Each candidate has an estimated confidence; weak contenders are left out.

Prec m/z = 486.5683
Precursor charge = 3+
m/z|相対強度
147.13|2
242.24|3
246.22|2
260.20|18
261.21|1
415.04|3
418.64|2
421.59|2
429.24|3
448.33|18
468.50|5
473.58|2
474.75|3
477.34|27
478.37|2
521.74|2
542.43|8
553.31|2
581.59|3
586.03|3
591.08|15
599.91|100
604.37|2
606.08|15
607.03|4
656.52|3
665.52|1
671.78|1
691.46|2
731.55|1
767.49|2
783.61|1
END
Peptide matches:
1. DGDKFKYDNDIK, confident, 99%
PTMs: none
Elemental formula: C64H96N16O23
Precursor mass error: -0.2 ppm
Species: Staphylococcus aureus
Precursor neutral mass: 1456.683 Da
Identified fragments:
- y5, 604.37
- y7(2+), 448.33
- y9(2+), 586.03
- b9(2+), 542.43
- b10(2+), 599.91
- b11(2+), 656.52
- y2-H2O, 242.24
- b10-H2O(2+), 591.08
- y2 or a3, 260.20

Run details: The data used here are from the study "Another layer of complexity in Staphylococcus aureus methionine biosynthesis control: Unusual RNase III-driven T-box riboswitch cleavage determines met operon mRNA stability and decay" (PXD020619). organism=Staphylococcus aureus subsp. aureus str. Newman. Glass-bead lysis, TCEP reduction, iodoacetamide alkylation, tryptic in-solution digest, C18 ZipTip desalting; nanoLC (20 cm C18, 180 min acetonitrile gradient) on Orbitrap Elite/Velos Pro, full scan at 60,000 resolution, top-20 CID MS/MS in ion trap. Experimental condition: strain: Newman; material: cells; medium: chemically defined medium without methionine; treatment: methionine addition after methionine deprivation; dose: 10 mM methionine. Digestion protease: trypsin. MS2 resolution: low (0.5 m/z tolerance).